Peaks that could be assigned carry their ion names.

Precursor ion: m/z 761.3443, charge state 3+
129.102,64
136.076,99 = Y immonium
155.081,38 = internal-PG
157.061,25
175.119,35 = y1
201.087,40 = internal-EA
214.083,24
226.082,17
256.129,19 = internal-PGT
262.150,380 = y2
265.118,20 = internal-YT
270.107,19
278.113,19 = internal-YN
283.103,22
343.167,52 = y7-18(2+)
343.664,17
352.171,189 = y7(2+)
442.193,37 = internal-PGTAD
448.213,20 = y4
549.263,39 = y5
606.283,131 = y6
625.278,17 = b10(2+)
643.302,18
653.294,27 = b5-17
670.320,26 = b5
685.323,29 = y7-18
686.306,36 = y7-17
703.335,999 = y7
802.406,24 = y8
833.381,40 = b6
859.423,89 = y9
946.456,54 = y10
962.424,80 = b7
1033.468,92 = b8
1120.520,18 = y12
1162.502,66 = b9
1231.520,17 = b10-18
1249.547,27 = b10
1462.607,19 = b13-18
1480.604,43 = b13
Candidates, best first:
#1 KYTYNYEAESSSGVPGTADSR (prob. 99%)
Chemical formula: C97H144N26O38
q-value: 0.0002
Organism: Homo sapiens
Precursor neutral mass: 2281.011 Da
Residues whose order the peaks leave open: K1-N5, A18-D19

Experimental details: Sample organism: Homo sapiens. Serum proteomes were profiled longitudinally in mother-infant dyads with HLA-conferred type 1 diabetes susceptibility, where infants were weaned to extensively hydrolyzed or regular infant formula. Maternal samples were taken in pregnancy, at delivery and postpartum, and infant samples from cord blood onward, to study feeding effects, dyad correlations and perinatal and age-related changes. The sample: material: serum; clinical group: HLA-conferred type 1 diabetes risk; time: time of delivery. Protein cleavage by trypsin. Instrument = Q Exactive HF; fragmentation = HCD.